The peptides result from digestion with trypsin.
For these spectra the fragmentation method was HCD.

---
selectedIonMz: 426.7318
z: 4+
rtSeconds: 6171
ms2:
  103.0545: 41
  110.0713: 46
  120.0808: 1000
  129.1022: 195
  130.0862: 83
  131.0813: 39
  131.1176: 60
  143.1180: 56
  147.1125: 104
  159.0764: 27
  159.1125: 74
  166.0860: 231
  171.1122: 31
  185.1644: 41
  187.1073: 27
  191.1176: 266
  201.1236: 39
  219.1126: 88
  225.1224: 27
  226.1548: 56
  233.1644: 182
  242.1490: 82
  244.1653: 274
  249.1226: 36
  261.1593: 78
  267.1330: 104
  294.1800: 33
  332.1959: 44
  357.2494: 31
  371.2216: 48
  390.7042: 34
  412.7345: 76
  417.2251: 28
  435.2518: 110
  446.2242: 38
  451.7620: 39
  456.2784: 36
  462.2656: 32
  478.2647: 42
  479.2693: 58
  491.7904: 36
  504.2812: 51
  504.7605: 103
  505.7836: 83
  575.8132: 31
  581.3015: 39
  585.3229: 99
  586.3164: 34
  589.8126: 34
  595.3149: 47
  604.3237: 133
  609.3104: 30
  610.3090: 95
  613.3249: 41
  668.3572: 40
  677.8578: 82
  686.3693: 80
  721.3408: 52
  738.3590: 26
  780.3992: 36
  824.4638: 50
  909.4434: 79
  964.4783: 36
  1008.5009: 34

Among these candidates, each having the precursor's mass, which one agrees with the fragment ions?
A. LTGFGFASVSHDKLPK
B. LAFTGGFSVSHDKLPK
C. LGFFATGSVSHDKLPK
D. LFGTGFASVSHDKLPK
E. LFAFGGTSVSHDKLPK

E
Tally of matched b and y ions: 8 for A, 8 for B, 8 for C, 8 for D and 11 for E.

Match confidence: confident, 99%
Labelled peaks: 120.0808: Imm-F, 244.1653: y2, 191.1176: FA-CO internal, 129.1022: y1-H2O, 233.1644: a2, 604.3237: y12-H2O²⁺, 147.1125: y1, 219.1126: FA internal, 130.0862: y1-NH3, 505.7836: y9²⁺, 677.8578: y13-H2O²⁺, 261.1593: b2, 412.7345: y7²⁺, 159.1125: SV-CO internal, 479.2693: b4, 226.1548: y2-H2O, 824.4638: y7, 110.0713: Imm-H, 332.1959: b3, 613.3249: y12²⁺, 131.0813: GT-CO internal, 462.2656: y8²⁺, 357.2494: y3, 575.8132: y11-H2O²⁺, 187.1073: SV internal, 159.0764: GT internal